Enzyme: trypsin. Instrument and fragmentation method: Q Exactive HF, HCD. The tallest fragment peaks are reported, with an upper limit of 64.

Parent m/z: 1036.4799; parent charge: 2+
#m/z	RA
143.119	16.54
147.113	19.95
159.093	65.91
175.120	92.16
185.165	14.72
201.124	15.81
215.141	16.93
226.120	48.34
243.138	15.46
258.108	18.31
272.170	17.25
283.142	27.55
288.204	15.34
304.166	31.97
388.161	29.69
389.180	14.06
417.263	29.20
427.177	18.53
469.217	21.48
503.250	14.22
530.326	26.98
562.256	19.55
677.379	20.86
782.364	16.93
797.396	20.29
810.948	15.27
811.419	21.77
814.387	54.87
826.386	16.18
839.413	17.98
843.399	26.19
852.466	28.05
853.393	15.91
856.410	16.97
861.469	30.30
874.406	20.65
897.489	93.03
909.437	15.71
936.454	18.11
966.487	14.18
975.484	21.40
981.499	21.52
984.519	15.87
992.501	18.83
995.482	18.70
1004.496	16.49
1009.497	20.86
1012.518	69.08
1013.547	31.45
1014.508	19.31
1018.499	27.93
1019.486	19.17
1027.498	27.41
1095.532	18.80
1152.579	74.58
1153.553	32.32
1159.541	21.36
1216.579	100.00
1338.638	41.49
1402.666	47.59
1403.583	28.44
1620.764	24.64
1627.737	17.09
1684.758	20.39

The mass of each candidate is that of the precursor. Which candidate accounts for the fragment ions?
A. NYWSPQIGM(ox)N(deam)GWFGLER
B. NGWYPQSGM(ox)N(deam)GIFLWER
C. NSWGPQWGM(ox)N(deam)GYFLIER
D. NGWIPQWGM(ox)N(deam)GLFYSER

C, which is NSWGPQWGM(ox)N(deam)GYFLIER.

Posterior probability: 99%
Fragment annotation: 1216.579 is y10, 897.489 is y7, 175.120 is y1, 1152.579 is y10-CH4SO, 1012.518 is y8, 159.093 is imm W, 814.387 is y13++, 1402.666 is y11, 304.166 is y2, 388.161 is b3, 283.142 is internal GPQ, 530.326 is y4, 1159.541 is y9, 1684.758 is y14, 995.482 is y8-NH3, 427.177 is b4-H2O, 1627.737 is y13